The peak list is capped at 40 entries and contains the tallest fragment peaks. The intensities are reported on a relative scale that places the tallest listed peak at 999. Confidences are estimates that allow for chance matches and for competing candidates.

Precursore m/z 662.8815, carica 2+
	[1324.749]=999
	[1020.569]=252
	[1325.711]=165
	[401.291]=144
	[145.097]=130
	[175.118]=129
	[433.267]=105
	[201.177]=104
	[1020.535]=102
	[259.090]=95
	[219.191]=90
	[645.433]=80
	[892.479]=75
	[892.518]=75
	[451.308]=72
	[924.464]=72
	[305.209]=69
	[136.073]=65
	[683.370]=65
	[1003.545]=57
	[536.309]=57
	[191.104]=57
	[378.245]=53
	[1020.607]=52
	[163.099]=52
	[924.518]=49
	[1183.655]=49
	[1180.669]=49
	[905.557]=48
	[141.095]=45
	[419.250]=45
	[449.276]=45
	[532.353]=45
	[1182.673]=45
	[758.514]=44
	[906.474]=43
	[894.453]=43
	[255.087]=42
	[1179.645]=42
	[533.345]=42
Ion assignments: 175.12 y1, 305.21 tag ion, 433.27 b1, 892.48 y8, 924.46 b6
Candidate sequences:
  [+304.2054]-QFSAADLLR 90%
Formula: C52[13C]7H97N16[15N]O17; Explained intensity: 12%; Bond coverage: 3 of 8; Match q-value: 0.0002; Organism: Arachis hypogaea; Observed mass: 1323.748 Da; Residues the ladder does not order: F2-D6

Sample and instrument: Source organism: Arachis hypogaea. Proteomic identification and quantitation of peanut shells under different treatment conditions. Samples were iTRAQ-labelled, pooled into two multiplexed sets, and each set was separated into high-pH reversed-phase fractions analysed by LC-MS/MS. Sample conditions: run type: fraction series; material: shell; extract: high-pH reversed-phase peptide fraction; itraq channels: mixed treatment conditions. Protease: trypsin. These spectra were measured on TripleTOF 5600.